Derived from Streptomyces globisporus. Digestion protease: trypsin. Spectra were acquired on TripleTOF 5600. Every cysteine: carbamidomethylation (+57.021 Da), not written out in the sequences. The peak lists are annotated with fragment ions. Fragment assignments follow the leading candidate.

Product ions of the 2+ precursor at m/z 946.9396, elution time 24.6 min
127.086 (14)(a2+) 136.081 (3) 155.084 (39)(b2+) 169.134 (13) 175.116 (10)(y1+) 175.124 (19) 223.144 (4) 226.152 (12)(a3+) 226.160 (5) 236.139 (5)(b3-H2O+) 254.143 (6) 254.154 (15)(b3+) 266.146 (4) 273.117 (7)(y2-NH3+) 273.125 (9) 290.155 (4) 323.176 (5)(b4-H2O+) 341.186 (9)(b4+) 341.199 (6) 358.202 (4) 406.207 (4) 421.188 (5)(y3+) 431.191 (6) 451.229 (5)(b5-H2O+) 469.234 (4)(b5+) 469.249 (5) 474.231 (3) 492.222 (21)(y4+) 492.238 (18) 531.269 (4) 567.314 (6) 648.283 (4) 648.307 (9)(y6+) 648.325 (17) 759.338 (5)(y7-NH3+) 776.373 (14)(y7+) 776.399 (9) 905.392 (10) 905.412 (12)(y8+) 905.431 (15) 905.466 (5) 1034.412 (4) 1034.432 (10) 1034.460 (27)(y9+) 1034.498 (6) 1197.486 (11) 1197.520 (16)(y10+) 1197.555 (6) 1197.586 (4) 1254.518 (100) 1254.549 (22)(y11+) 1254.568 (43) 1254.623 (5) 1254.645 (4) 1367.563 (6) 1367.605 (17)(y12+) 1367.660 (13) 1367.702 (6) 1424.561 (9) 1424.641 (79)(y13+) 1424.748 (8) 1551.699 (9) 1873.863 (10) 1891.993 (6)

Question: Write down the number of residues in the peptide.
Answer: Residues: 18.

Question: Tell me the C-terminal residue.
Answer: Arginine (R)

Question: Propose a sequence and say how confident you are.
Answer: GPVSQGLGYEEQGVAMDR
Estimated confidence: 0.99
Other possibilities: none found

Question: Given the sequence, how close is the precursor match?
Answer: Referenced to the computed m/z of 946.9440, the error is -4.6 ppm.

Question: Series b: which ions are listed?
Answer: b2, b3, b4 and b5.